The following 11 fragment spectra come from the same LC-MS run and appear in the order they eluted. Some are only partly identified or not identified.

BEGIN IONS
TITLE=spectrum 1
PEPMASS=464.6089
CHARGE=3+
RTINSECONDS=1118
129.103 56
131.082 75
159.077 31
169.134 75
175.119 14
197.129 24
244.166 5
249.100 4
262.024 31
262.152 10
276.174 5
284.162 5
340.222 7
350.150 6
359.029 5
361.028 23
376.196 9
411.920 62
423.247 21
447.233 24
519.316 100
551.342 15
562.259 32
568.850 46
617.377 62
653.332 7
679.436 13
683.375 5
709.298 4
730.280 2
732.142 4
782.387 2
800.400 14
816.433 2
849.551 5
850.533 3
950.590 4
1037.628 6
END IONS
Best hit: SAPVSTGIKKPHR(+14.02) (confidence 0.50) / SAPVSTGIKK(+14.02)PHR (confidence 0.25) / something unlisted (confidence 0.25)
Precursor neutral mass: 1390.805 Da
Identified fragments under the best match: a(2) (131.082), b(2) (159.077), internal-PV-CO (169.134), internal-PV (197.129), y(4)²⁺ (276.174), internal-PVS (284.162), y(5)²⁺ (340.222), y(11)³⁺ (411.920), y(3) (423.247), y(9)²⁺ (519.316), y(4) (551.342), y(10)²⁺ (568.850), y(11)²⁺ (617.377), y(5) (679.436), y(7) (849.551), y(8) (950.590), y(9) (1037.628)

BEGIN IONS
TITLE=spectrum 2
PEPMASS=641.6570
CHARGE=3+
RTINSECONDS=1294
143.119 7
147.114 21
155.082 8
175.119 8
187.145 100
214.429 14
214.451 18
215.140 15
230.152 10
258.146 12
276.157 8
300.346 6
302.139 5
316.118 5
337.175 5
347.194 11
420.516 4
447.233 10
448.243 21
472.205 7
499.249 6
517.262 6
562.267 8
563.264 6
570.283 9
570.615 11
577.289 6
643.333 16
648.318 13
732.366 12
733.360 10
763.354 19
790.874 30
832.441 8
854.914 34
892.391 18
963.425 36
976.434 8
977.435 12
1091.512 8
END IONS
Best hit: TLKGETTTKAEDAETAEK (confidence 0.75) / something unlisted (confidence 0.25)
Precursor neutral mass: 1921.949 Da
Identified fragments: y(1) (147.114), a(2) (187.145), b(2) (215.140), internal-TK (230.152), y(2)-H2O (258.146), y(2) (276.157), y(3) (347.194), y(4) (448.243), y(16)³⁺ (570.283), y(16)³⁺+i (570.615), y(5) (577.289), y(6) (648.318), y(7) (763.354), y(15)²⁺ (790.874), b(8) (832.441), y(16)²⁺ (854.914), y(8) (892.391), y(9) (963.425), y(10) (1091.512)

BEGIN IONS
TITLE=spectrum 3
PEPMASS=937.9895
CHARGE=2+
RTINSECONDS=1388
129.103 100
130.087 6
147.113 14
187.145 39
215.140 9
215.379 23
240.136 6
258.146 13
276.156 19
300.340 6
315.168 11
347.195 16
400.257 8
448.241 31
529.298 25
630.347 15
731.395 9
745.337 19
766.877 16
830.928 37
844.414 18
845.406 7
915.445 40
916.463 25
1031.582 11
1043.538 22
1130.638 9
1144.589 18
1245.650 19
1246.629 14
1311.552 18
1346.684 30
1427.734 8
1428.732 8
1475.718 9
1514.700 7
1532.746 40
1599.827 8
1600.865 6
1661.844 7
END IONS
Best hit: TLKGETTTKAVD(-18.01)AETAEK (confidence 0.55) / TLKGETTTKAVDAE(-18.01)TAEK (confidence 0.35)
Precursor neutral mass: 1873.964 Da
Identified fragments under the best match: y(1)-H2O (129.103), y(1)-NH3 (130.087), y(1) (147.113), a(2) (187.145), b(2) (215.140), y(2)-H2O (258.146), y(2) (276.156), internal-KGE (315.168), y(3) (347.195), b(4) (400.257), y(4) (448.241), b(5) (529.298), b(6) (630.347), b(7) (731.395), y(7) (745.337), y(15)²⁺ (766.877), y(16)²⁺ (830.928), y(8) (844.414), y(9) (915.445), b(10) (1031.582), y(10) (1043.538), b(11) (1130.638), y(11) (1144.589), y(13) (1346.684), b(14) (1427.734), b(14)+i (1428.732), y(14) (1475.718), y(15) (1532.746), b(16) (1599.827)

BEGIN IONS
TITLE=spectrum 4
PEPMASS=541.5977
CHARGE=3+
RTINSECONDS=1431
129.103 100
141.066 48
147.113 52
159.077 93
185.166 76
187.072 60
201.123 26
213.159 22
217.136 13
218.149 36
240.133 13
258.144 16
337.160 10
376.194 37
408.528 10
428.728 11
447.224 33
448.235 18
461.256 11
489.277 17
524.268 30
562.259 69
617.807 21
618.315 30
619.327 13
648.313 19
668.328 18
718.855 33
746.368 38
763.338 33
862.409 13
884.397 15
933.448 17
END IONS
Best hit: unidentified
Precursor neutral mass: 1621.771 Da

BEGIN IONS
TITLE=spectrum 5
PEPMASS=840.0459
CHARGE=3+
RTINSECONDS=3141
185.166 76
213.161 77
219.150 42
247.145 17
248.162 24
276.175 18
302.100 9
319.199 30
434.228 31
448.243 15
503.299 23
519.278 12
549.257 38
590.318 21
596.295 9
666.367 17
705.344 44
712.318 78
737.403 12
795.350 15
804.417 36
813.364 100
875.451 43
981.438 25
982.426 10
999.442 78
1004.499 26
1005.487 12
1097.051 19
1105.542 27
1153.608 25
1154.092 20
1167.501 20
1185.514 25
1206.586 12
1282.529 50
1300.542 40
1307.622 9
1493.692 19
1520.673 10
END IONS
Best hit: VFKQYAND(-18.01)NGVDGEWTYDDATK (confidence 0.55) / VFKQYANDNGVD(-18.01)GEWTYDDATK (confidence 0.25) / VFKQYANDNGVDGE(-18.01)WTYDDATK (confidence 0.05) / something unlisted (confidence 0.15)
Precursor neutral mass: 2517.116 Da
Identified fragments under the best match: a(2) (219.150), b(2) (247.145), y(2) (248.162), internal-FK (276.175), internal-DGE (302.100), y(3) (319.199), y(4) (434.228), b(4) (503.299), y(5) (549.257), b(5) (666.367), y(6) (712.318), b(6) (737.403), y(7)-H2O (795.350), y(7) (813.364), y(8)-H2O (981.438), y(8)-NH3 (982.426), y(8) (999.442), y(10)-H2O (1167.501), y(10) (1185.514), y(11)-H2O (1282.529), y(11) (1300.542)

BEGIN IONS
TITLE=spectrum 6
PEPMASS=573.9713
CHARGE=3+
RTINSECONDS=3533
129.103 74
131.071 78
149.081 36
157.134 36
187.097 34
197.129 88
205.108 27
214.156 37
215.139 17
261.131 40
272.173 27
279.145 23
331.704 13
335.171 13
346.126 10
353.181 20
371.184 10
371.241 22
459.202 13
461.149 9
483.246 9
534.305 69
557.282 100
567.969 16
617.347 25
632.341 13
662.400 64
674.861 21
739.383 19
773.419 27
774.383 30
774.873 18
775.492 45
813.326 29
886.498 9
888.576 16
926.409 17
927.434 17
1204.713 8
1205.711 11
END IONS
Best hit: QIEDSEEIIKYVPR at M+1 (confidence 0.99)
PTMs: none
Matched intensity: 38%
Precursor neutral mass: 1718.892 Da (M+1 peak)
Identified fragments: a(2) (214.156), y(2) (272.173), y(5)²⁺ (331.704), internal-SEE (346.126), b(3)-H2O (353.181), y(3) (371.241), y(4) (534.305), parent-NH3³⁺ (567.969), y(10)²⁺ (617.347), y(5) (662.400), y(11)²⁺ (674.861), y(12)²⁺ (739.383), y(6) (775.492), b(7)-H2O (813.326), y(7) (888.576), b(8)-H2O (926.409)

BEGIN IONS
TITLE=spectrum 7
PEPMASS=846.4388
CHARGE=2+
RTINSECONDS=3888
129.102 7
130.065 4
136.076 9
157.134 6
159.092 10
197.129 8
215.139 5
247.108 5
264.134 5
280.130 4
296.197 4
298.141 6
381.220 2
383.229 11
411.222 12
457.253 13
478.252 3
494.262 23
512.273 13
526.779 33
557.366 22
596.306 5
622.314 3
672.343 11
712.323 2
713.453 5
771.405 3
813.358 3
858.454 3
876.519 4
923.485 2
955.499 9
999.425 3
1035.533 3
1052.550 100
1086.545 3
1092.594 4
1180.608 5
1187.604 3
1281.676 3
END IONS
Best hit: ALNGDQSEYGVPSILK at M+1 (confidence 0.90)
PTMs: none
Matched intensity: 15%
Precursor neutral mass: 1690.863 Da (M+1 peak)
Identified fragments: y(1)-H2O (129.102), imm Y (136.076), a(2) (157.134), y(5) (557.366), y(7) (713.453), y(8) (876.519), y(10) (1092.594)

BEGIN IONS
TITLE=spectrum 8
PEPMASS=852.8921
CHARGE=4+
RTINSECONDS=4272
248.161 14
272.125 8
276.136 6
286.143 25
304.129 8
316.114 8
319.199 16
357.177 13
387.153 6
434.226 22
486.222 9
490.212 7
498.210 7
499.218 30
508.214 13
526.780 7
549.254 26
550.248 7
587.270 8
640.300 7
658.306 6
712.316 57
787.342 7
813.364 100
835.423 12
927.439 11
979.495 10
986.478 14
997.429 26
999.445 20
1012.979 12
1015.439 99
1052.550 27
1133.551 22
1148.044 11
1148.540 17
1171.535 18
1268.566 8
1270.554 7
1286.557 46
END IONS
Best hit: AVDAETAEKAFKQYANDNGVDGVW(+15.99)TYDDATK (confidence 0.75) / something unlisted (confidence 0.25)
Precursor neutral mass: 3407.539 Da
Identified fragments: y(2) (248.161), internal-GVD (272.125), internal-W(+15.99)T-CO (276.136), b(3) (286.143), internal-W(+15.99)T (304.129), internal-DAE (316.114), y(3) (319.199), b(4) (357.177), y(4) (434.226), b(5) (486.222), y(8)-H2O²⁺ (499.218), y(5) (549.254), b(6) (587.270), b(7)-H2O (640.300), b(7) (658.306), y(6) (712.316), b(8) (787.342), y(7) (813.364), b(10) (986.478), y(8)-H2O (997.429), y(8) (1015.439), b(11) (1133.551), b(22)²⁺ (1148.044), b(22)²⁺+i (1148.540), y(10) (1171.535), y(11) (1286.557)

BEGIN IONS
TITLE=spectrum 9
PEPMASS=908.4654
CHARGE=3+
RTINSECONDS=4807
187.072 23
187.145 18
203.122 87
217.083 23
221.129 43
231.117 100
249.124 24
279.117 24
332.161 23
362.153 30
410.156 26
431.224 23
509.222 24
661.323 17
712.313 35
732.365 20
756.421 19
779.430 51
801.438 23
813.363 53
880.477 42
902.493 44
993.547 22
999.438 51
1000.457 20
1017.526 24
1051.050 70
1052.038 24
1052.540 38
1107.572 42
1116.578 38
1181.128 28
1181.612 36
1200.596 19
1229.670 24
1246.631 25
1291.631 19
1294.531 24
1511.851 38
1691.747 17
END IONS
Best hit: VMMFIGGADTTSPGKIVDTPLSESLR at M+1 (confidence 0.90)
PTMs: none
Matched intensity: 55%
Precursor neutral mass: 2722.374 Da (M+1 peak)
Identified fragments: internal-AD (187.072), a(2) (203.122), internal-DT (217.083), b(2) (231.117), internal-MF (279.117), b(3) (362.153), internal-MMF (410.156), b(4) (509.222), b(6)-H2O (661.323), y(14)²⁺ (756.421), y(7) (801.438), y(8) (902.493), y(9) (1017.526), y(21)²⁺ (1051.050), y(22)²⁺ (1107.572), y(10) (1116.578), y(23)²⁺ (1181.128), y(11) (1229.670), y(24)²⁺ (1246.631), y(14) (1511.851)

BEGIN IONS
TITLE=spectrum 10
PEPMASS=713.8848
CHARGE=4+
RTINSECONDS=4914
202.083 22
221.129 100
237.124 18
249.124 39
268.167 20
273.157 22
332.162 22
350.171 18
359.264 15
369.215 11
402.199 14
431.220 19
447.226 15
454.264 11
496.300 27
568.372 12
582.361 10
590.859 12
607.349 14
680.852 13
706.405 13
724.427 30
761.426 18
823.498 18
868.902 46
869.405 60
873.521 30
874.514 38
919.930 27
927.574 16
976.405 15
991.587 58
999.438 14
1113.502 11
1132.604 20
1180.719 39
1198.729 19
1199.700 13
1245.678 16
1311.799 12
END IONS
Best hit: TFTVTEKPEVIDASELTPAVTTYKLV (confidence 0.90)
PTMs: none
Matched intensity: 44%
Precursor neutral mass: 2851.510 Da
Identified fragments: a(2) (221.129), b(2) (249.124), internal-PAV (268.167), b(3)-H2O (332.162), b(3) (350.171), y(3) (359.264), internal-TPAV (369.215), y(9)²⁺ (496.300), b(12)²⁺ (680.852), y(6)-H2O (706.405), y(6) (724.427), y(7) (823.498), y(9) (991.587), b(10) (1132.604), b(11) (1245.678)

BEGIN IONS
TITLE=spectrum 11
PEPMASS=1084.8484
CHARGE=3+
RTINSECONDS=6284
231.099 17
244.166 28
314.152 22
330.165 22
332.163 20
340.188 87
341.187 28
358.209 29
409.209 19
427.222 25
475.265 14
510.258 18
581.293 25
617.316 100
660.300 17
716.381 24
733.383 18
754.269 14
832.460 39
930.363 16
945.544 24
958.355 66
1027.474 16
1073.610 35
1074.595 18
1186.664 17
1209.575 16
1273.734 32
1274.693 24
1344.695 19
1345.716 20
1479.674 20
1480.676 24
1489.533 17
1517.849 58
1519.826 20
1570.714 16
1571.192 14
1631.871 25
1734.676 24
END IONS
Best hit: ENEHDEGFPDSYSINPFSIQIVDFINPK at M+1 (confidence 0.90)
PTMs: none
Matched intensity: 47%
Precursor neutral mass: 3251.523 Da (M+1 peak)
Identified fragments: y(2) (244.166), internal-PFS-H2O (314.152), internal-PFS (332.163), y(3)-NH3 (341.187), y(3) (358.209), y(6) (733.383), b(6) (754.269), y(7) (832.460), a(8) (930.363), y(8) (945.544), b(8) (958.355), y(9) (1073.610), y(10) (1186.664), y(11) (1273.734), b(13)-H2O (1489.533), y(13) (1517.849), y(14) (1631.871), b(15) (1734.676)

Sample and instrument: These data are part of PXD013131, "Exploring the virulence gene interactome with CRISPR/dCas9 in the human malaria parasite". Sampled organism(s): Plasmodium falciparum 3D7. Recorded for this sample: strain: 3D7. Digestion enzyme: trypsin. Tandem mass spectra were obtained on Q Exactive HF-X by means of HCD fragmentation.